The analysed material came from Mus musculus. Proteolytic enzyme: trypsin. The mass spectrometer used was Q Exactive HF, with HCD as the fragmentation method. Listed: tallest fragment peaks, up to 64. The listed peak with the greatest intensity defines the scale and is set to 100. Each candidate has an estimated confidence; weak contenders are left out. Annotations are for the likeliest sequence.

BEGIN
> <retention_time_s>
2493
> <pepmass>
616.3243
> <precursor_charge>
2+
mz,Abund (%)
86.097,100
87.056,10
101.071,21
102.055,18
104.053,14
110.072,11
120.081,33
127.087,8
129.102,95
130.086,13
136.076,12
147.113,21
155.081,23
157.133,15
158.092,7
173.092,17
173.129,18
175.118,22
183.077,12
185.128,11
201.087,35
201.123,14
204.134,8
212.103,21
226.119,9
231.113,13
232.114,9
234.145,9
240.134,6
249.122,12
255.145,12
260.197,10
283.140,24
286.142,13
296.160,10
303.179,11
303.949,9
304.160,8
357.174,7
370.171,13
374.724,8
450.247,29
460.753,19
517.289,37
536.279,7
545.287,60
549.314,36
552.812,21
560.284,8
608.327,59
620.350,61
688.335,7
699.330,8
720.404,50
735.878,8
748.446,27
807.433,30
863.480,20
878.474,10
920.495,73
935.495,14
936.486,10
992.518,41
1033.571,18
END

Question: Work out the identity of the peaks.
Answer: {"175.118": "y1 +R", "720.404": "y6", "807.433": "y7 +S", "878.474": "y8 +A", "935.495": "y9 +G", "992.518": "y10 +G", "545.287": "y11^2 +P", "240.134": "b3 +AAP", "158.092": "y1-NH3", "536.279": "y11-H2O^2", "212.103": "int(PGG)", "226.119": "int(APG)", "283.140": "int(APGG)", "286.142": "int(SPT)", "357.174": "int(ASPT)", "370.171": "int(PGGAS)", "86.097": "immonium L/I", "120.081": "immonium F"}

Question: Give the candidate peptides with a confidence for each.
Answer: AAPGGASPTIFSR
Posterior probability: 0.99